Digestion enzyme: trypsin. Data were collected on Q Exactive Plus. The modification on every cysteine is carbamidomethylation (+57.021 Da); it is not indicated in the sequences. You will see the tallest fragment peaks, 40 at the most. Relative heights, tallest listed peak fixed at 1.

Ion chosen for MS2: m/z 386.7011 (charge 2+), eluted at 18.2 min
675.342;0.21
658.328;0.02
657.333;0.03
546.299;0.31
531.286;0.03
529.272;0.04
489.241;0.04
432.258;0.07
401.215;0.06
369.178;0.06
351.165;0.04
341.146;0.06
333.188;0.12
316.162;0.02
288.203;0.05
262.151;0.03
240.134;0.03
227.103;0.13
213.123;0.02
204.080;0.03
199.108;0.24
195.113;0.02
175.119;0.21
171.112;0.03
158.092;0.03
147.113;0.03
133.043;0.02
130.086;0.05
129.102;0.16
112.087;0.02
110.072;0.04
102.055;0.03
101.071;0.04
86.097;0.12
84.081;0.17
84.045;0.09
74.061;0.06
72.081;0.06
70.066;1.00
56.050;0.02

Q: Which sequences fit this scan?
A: PENVASR
Confidence: near certain
Other candidates: none

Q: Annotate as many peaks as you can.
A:
ion	m/z
y1	175.119
y2	262.151
y3	333.188
y4	432.258
y5	546.299
y6	675.342
b2	227.103
b3	341.146
y1-17	158.092
y3-17	316.162
y5-17	529.272
y6-18	657.333
a2	199.108
internal VA	171.112
P immonium	70.066
V immonium	72.081
E-18 immonium	84.045
E immonium	102.055
R-17 immonium	112.087

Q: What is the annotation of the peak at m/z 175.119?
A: What appears at m/z 175.119 is y1, namely the last residue (R), charge 1+.

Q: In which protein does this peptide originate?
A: T-complex protein 1 subunit delta (Cct4, P80315), residues 2 to 8.

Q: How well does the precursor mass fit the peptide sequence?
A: Theoretical m/z 386.7010; mass error +0.2 ppm.

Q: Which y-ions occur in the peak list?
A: y1, y2, y3, y4, y5 and y6.